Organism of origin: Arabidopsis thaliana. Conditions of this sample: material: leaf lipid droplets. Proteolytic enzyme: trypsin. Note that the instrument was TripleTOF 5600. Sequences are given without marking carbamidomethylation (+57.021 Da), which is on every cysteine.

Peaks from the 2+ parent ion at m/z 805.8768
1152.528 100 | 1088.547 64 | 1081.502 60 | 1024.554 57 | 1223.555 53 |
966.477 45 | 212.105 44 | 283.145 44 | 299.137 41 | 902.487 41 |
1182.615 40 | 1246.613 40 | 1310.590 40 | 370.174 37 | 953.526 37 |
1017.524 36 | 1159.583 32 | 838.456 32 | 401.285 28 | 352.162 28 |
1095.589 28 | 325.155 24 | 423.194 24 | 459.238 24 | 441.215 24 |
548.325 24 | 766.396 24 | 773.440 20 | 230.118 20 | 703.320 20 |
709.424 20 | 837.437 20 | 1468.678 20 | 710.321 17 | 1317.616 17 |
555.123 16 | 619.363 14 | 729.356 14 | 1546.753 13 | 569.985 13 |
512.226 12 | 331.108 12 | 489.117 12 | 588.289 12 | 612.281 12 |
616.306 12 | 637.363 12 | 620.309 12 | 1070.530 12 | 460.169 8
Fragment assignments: y(3)+ +ILR 401.285, y(4)+ +M(+15.99) 548.325, y(5)+ +A 619.363, y(6)+ +M(+15.99) 766.396, y(7)+ +A 837.437, y(8)+ +E 966.477, y(9)+ +D 1081.502, y(10)+ +A 1152.528, y(11)+ +A 1223.555, y(11)++ 612.281, y(12)+ +S 1310.590, y(14)+ +SA 1468.678, b(3)+ +AAS 230.118, y(10)-CH4SO+ 1088.547, y(11)-CH4SO+ 1159.583, y(12)-CH4SO+ 1246.613, b(3)-H2O+ 212.105, b(4)-H2O+ 283.145, b(5)-H2O+ 370.174, b(6)-H2O+ 441.215
Suggested sequence: AASASAADEAM(+15.99)AM(+15.99)ILR (confidence 99%)
Modifications: oxidation on M11 and oxidation on M13; Molecular formula: C64H111N19O25S2; Monoisotopic mass: 1609.7440 Da; Intensity explained: 53%; Measured neutral mass: 1609.739 Da; Order not shown by the fragments: I14-R16